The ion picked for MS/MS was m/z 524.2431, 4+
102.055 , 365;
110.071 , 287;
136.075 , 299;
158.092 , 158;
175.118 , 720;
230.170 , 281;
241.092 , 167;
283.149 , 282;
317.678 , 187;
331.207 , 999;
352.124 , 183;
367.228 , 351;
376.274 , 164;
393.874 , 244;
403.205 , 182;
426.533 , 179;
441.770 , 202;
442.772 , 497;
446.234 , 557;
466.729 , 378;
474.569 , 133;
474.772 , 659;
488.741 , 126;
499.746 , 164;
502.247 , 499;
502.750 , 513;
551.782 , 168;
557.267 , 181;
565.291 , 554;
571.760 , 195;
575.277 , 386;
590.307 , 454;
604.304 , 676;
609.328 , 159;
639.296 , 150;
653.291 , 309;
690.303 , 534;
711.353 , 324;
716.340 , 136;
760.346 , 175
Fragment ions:
- 175.12: y1 +R
- 331.21: y3 +GV
- 446.23: y4 +D
- 575.28: y5 +E
- 690.30: y6 +D
- 716.34: y12^2+
- 367.23: b1 +(+229.16)-H
- 571.76: b7^2+
- 653.29: b8^2+ +Y
- 760.35: b10^2+ +VD
- 158.09: y1-NH3
- 557.27: y5-H2O
- 565.29: b3-H3PO4
- 283.15: b3-H3PO4^2+
- 604.30: b8-H3PO4^2+
- 711.35: b10-H3PO4^2+
- 499.75: parent-H3PO4^4+
- 102.06: imm E
- 110.07: imm H
- 136.08: imm Y
- 230.17: tag ion
Interpretation: (+229.16)-HES(+79.97)PPREYVDEDGVR
Assignment confidence: confident
Not ruled out: none close
PTMs: a TMT 6/10/11-plex tag on the N-terminus and phosphorylation on S3
Elemental formula: C83[13C]4H134N24[15N]O33P
Calculated mass: 2092.9418 Da
Intensity explained: 60%
Cleavages seen: 9 of 14
From protein: Histone deacetylase complex subunit SAP130a (sap130a, F1REK0)
Protein positions: 897-911
Species: Danio rerio

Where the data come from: The biological material was derived from Danio rerio. The sample: material: liver; extract: IMAC phosphopeptide enrichment; tmt mix: wild type and elovl6 knockout livers. The protease here was trypsin. Peptides were fragmented with HCD and the spectra were recorded on Q Exactive Plus.